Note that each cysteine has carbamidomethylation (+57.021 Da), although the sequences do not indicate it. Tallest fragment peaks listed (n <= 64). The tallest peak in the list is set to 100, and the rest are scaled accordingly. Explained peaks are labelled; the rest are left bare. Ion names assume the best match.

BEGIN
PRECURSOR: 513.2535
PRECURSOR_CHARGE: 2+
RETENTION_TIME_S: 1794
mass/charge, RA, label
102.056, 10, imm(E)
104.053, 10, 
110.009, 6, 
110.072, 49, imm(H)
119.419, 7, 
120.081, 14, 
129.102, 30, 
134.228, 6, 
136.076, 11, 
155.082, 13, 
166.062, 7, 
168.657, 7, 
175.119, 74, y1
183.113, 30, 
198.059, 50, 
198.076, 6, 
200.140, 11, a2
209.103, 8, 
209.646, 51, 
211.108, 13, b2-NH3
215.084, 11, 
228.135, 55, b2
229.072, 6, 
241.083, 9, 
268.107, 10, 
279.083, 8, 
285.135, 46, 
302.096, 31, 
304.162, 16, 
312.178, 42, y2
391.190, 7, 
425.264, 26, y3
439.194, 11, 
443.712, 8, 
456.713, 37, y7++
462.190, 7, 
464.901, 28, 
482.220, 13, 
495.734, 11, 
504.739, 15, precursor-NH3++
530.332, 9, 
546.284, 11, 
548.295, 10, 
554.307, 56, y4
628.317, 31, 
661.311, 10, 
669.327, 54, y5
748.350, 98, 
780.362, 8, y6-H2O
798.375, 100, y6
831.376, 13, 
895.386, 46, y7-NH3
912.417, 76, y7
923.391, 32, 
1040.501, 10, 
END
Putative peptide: LNEDELHR
Assignment confidence: 0.99
Modifications: none
Elemental formula: C42H68N14O16
Calculated mass: 1024.4938 Da
Mass error: -1.3 ppm
Cleavages seen: 7 of 7

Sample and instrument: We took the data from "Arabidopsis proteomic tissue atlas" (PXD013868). The biological material was derived from Arabidopsis thaliana. Digest: trypsin. Fragmentation was carried out by HCD, with Q Exactive HF as the instrument.